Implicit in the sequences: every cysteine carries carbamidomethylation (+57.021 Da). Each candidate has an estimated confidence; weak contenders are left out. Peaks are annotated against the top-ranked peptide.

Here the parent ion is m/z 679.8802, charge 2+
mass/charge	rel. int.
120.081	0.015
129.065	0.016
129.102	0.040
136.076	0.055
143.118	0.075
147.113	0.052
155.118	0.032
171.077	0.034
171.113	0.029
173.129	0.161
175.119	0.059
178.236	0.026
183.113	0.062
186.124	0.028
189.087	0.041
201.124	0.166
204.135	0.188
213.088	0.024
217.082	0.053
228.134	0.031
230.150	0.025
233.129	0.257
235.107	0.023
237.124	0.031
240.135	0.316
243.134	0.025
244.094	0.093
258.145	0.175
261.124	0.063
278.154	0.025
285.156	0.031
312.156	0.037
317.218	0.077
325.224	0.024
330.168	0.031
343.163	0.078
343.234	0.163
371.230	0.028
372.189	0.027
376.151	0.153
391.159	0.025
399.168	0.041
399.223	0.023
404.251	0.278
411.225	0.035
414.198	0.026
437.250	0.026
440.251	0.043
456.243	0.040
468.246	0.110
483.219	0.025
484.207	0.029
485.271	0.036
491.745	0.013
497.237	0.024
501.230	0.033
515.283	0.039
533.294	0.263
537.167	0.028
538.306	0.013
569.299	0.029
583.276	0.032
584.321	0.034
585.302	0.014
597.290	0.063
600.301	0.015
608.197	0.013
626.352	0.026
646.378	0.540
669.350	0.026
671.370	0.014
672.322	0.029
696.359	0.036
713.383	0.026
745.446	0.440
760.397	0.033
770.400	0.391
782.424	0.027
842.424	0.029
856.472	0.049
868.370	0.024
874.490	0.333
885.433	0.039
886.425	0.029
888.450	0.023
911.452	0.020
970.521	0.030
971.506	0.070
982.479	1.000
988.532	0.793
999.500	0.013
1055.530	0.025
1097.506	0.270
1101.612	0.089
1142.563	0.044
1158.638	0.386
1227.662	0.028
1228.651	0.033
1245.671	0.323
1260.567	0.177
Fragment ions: 129.102 y1-H2O, 143.118 int(GL-CO), 147.113 y1, 171.113 int(GL), 173.129 a2, 183.113 b2-H2O, 186.124 y2-H2O, 189.087 int(ES-CO), 201.124 b2, 204.135 y2, 217.082 int(ES), 228.134 int(LN), 230.150 a3, 240.135 b3-H2O, 243.134 int(LE), 244.094 int(NE), 258.145 b3, 285.156 int(GLN), 312.156 int(LES-H2O), 317.218 y3, 330.168 int(LES), 343.163 int(NEV), 343.234 a4, 371.230 b4, 372.189 int(SGLN), 404.251 y4, 414.198 int(GLNE), 456.243 int(LNEV), 468.246 b5-NH3, 485.271 b5, 515.283 y5-H2O, 533.294 y5, 597.290 b6-NH3, 646.378 y6, 671.370 precursor-NH3²⁺, 696.359 b7-NH3, 713.383 b7, 745.446 y7, 856.472 y8-H2O, 874.490 y8, 970.521 y9-H2O, 971.506 y9-NH3, 988.532 y9, 1101.612 y10, 1158.638 y11, 1227.662 y12-H2O, 1228.651 y12-NH3, 1245.671 y12
Proposed peptide: LSGLNEVLESLGK, 99%
PTMs: none
Calculated mass: 1357.7453 Da
Matched intensity: 63%
Backbone bonds with an ion: 12 of 12
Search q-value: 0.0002
From protein: RB1-inducible coiled-coil protein 1 isoform X1 (LOC113501058, A0A7E5WB03)
Taxon: Trichoplusia ni
Precursor neutral mass: 1357.746 Da
Residues the ladder does not order: none

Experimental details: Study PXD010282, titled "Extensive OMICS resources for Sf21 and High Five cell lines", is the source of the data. Species in the dataset: Spodoptera frugiperda and Trichoplusia ni. The proteins had been digested by trypsin. The peak lists were processed by MaxQuant, which moves fragments of known charge to their 1+ m/z.